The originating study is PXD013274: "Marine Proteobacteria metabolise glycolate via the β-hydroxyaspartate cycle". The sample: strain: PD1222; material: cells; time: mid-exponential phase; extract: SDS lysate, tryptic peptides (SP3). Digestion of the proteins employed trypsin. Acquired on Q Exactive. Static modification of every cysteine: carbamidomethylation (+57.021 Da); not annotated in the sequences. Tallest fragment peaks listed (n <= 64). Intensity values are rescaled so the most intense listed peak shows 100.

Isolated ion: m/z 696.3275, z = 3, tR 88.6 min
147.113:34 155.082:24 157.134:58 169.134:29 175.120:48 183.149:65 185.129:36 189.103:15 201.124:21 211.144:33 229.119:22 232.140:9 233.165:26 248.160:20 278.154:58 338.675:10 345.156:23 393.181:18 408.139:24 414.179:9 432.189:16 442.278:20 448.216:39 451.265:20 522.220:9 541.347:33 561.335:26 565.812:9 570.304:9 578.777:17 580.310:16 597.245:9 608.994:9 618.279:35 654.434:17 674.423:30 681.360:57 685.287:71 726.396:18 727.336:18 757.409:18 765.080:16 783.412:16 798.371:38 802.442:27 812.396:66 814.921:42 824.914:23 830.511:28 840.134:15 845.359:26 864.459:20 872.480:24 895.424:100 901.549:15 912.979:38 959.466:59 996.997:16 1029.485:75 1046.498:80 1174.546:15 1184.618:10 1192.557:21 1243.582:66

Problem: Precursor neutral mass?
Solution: It comes to 2085.961 Da, via (m/z − 1.00728) × 3.

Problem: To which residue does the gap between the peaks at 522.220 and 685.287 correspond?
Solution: The step is 163.067; tyrosine (Y) has residue mass 163.063 and matches it.

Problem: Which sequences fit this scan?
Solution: ALTFHGVGMDYPIYEDMK
Reliability: 99%
Other possibilities: n/a

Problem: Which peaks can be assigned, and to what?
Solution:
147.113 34 y1
155.082 24 ?
157.134 58 a2
169.134 29 ?
175.120 48 ?
183.149 65 ?
185.129 36 b2
189.103 15 ?
201.124 21 ?
211.144 33 ?
229.119 22 ?
232.140 9 ?
233.165 26 ?
248.160 20 ?
278.154 58 y2
338.675 10 ?
345.156 23 ?
393.181 18 y3
408.139 24 int YED
414.179 9 ?
432.189 16 ?
442.278 20 ?
448.216 39 y7^2+
451.265 20 ?
522.220 9 y4
541.347 33 ?
561.335 26 ?
565.812 9 ?
570.304 9 b5
578.777 17 ?
580.310 16 ?
597.245 9 ?
608.994 9 ?
618.279 35 int PIYED
654.434 17 ?
674.423 30 ?
681.360 57 ?
685.287 71 y5
726.396 18 b7
727.336 18 ?
757.409 18 ?
765.080 16 ?
783.412 16 b8
798.371 38 y6
802.442 27 ?
812.396 66 ?
814.921 42 ?
824.914 23 ?
830.511 28 ?
840.134 15 ?
845.359 26 ?
864.459 20 ?
872.480 24 ?
895.424 100 y7
901.549 15 ?
912.979 38 ?
959.466 59 ?
996.997 16 ?
1029.485 75 b10
1046.498 80 ?
1174.546 15 b11-H2O
1184.618 10 ?
1192.557 21 b11
1243.582 66 ?

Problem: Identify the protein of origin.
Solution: Amino acid/amide ABC transporter substrate-binding protein, HAAT family (Pden_0052, A1AY25), residues 271 to 288.